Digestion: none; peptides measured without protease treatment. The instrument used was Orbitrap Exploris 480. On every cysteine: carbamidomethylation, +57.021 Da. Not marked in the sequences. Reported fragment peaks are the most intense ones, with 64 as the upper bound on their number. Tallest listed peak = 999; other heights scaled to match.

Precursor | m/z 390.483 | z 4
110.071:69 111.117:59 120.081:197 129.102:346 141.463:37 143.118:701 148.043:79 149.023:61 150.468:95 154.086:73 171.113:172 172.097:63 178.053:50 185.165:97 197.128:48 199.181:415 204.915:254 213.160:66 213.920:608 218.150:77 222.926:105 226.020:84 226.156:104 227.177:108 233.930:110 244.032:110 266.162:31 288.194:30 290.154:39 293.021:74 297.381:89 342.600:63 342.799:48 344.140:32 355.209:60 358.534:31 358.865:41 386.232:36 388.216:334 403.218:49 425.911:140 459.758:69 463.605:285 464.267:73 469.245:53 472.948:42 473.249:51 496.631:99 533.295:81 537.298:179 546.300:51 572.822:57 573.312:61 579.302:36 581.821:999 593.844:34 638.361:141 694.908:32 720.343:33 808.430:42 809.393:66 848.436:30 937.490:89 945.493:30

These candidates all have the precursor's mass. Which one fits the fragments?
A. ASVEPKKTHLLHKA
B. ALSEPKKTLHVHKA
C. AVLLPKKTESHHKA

C; AVLLPKKTESHHKA.

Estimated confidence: 99%
What each peak is: 581.82: y10²⁺; 143.12: a2; 199.18: internal LL-CO; 388.22: y10³⁺; 463.61: y12³⁺; 171.11: b2; 638.36: y11²⁺; 425.91: y11³⁺; 227.18: internal LL; 226.16: internal PK; 496.63: y13³⁺; 185.17: internal VL-CO; 937.49: y8; 533.30: y9²⁺; 218.15: y2; 110.07: immonium H; 809.39: y7; 213.16: internal VL; 573.31: y10-NH3²⁺; 355.21: y3; 572.82: y10-H2O²⁺; 469.25: y8²⁺; 403.22: internal HHK; 290.15: y5²⁺; 579.30: y5; 694.91: y12²⁺; 266.16: internal HK